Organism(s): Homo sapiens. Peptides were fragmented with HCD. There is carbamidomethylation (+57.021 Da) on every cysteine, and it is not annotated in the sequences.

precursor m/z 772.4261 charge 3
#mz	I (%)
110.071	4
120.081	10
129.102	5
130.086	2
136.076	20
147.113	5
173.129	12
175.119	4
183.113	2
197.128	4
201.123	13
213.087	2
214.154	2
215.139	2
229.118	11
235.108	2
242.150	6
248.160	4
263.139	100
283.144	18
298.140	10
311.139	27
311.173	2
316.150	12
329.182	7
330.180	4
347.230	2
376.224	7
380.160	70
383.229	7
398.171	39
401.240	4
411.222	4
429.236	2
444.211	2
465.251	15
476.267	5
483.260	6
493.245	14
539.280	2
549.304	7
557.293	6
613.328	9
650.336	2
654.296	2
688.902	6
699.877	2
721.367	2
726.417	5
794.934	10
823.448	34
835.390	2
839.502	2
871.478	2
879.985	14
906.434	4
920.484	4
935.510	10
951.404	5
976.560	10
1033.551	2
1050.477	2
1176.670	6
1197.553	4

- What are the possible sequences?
  LDSLQLGPDSLTVHLIHEVTK - 99%

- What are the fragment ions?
  y1: 147.11
y2: 248.16
y3: 347.23
y4: 476.27
y5: 613.33
y6: 726.42
y7: 839.50
y8: 976.56
y10: 1176.67
y12²⁺: 688.90
y14²⁺: 794.93
y15²⁺: 823.45
y16²⁺: 879.99
b2: 229.12
b3: 316.15
b4: 429.24
b5: 557.29
b17²⁺: 920.48
y1-H2O: 129.10
y1-NH3: 130.09
y16-NH3²⁺: 871.48
y17-NH3²⁺: 935.51
b3-H2O: 298.14
b4-H2O: 411.22
b5-H2O: 539.28
a2: 201.12
a4: 401.24
internal-SLQ-H2O: 311.17
internal-SLQ: 329.18
internal-DSLQ: 444.21
immonium H: 110.07

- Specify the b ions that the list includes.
  b2, b3, b4, b5 and b17.

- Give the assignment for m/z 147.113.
  The annotation at m/z 147.113 is y1, which stands for the last residue (K), charge 1+.

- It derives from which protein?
  Neutral alpha-glucosidase AB (GANAB, Q14697), residues 64 to 84.